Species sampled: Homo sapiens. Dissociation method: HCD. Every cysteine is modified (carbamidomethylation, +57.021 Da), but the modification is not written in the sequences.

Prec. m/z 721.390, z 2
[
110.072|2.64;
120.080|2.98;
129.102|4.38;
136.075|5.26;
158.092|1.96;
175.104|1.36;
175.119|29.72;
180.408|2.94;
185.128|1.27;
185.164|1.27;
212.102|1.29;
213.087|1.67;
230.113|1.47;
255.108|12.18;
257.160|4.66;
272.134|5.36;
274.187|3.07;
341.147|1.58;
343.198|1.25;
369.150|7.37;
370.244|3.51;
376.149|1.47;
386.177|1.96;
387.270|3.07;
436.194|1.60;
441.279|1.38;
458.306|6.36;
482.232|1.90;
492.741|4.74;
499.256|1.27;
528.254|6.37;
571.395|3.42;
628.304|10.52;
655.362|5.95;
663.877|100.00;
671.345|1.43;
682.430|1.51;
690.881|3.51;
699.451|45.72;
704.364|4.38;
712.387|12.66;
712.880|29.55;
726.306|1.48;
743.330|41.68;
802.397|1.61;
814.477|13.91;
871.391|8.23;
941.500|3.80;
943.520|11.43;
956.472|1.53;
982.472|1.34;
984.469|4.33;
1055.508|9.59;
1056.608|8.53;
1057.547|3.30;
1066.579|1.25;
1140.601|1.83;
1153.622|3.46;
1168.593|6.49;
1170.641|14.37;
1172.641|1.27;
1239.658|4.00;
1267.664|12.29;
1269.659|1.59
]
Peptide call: N(deam)RNLEDQIALVR (near certain, 99%)
PTMs: deamidation on N1 | Molecular formula: C60H104N20O21 | Theoretical neutral mass: 1440.7685 Da | Cleavages seen: 11 of 11 | Protein's organism: Homo sapiens | Observed mass: 1440.765 Da | Residues the ladder does not order: none
Explained peaks: 158.092 = y1-NH3, 175.119 = y1, 185.128 = internal-IA, 255.108 = b2-NH3, 257.160 = y2-NH3, 272.134 = b2, 274.187 = y2, 369.150 = b3-NH3, 370.244 = y3-NH3, 386.177 = b3, 387.270 = y3, 436.194 = b7++, 441.279 = y4-NH3, 458.306 = y4, 482.232 = b4-NH3, 492.741 = b8++, 499.256 = b4, 528.254 = b9++, 571.395 = y5, 628.304 = b5, 655.362 = y11-NH3++, 663.877 = y11++, 682.430 = y6-NH3, 699.451 = y6, 712.387 = precursor-H2O++, 712.880 = precursor-NH3++, 726.306 = b6-NH3, 743.330 = b6, 814.477 = y7, 871.391 = b7, 943.520 = y8, 956.472 = a8, 984.469 = b8, 1055.508 = b9, 1056.608 = y9, 1140.601 = a10, 1153.622 = y10-NH3, 1168.593 = b10, 1170.641 = y10, 1267.664 = b11